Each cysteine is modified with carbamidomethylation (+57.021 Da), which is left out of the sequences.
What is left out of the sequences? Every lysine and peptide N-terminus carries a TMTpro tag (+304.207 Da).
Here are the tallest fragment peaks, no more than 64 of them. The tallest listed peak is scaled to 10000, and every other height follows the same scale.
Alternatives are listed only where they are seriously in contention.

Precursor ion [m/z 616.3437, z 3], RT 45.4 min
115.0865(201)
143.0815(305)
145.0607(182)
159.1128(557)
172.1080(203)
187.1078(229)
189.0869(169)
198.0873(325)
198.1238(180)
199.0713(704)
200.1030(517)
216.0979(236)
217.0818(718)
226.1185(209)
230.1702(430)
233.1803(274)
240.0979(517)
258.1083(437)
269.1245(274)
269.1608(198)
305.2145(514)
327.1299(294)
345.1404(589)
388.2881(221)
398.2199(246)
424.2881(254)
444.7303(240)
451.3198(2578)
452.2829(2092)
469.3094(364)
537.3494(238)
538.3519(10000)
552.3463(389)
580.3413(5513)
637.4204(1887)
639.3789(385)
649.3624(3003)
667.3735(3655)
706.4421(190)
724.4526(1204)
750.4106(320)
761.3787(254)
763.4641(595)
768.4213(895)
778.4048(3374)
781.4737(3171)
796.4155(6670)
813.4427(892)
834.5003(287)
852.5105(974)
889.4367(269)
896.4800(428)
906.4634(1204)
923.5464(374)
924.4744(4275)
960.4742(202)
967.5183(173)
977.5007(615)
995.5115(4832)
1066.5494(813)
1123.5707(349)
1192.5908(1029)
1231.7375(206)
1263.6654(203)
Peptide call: FQSEQAAGSVSK, secure, 99%
PTMs: only the fixed ones
Elemental formula: C68[13C]14H133N17[15N]4O26
Calculated monoisotopic mass: 1846.0082 Da
Share of listed intensity explained: 93%
Backbone bonds with an ion: 11 of 11
Protein: Mitochondrial fission 1 protein (Fis1, P84817)
Taxon: Rattus norvegicus
Measured neutral mass: 1846.009 Da
Fragment annotation: 115.0865 [int(AA-CO)]; 143.0815 [int(AA)]; 145.0607 [int(GS)]; 159.1128 [int(SV-CO)]; 172.1080 [int(QA-CO)]; 187.1078 [int(SV)]; 189.0869 [int(SE-CO)]; 198.0873 [int(QS-H2O)]; 199.0713 [int(SE-H2O)]; 200.1030 [int(QA)]; 216.0979 [int(QS)]; 217.0818 [int(SE)]; 240.0979 [int(EQ-H2O)]; 258.1083 [int(EQ)]; 305.2145 [tag ion]; 327.1299 [int(QSE-H2O)]; 345.1404 [int(QSE)]; 424.2881 [a1]; 451.3198 [y1]; 452.2829 [b1]; 538.3519 [y2]; 552.3463 [a2]; 580.3413 [b2]; 637.4204 [y3]; 639.3789 [a3]; 649.3624 [b3-H2O]; 667.3735 [b3]; 706.4421 [y4-H2O]; 724.4526 [y4]; 763.4641 [y5-H2O]; 768.4213 [a4]; 778.4048 [b4-H2O]; 781.4737 [y5]; 796.4155 [b4]; 834.5003 [y6-H2O]; 852.5105 [y6]; 896.4800 [a5]; 906.4634 [b5-H2O]; 923.5464 [y7]; 924.4744 [b5]; 967.5183 [a6]; 977.5007 [b6-H2O]; 995.5115 [b6]; 1066.5494 [b7]; 1123.5707 [b8]; 1192.5908 [b9-H2O]

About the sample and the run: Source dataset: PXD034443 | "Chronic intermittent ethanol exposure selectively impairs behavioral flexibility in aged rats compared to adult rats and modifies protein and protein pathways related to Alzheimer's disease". Source organism: Rattus norvegicus. Experimental condition: material: hippocampus; time: aged (70 weeks old at start); tmt mix: ethanol gavage and water gavage rats; fraction: 4. Digestion was done with trypsin. Instrument: Q Exactive HF.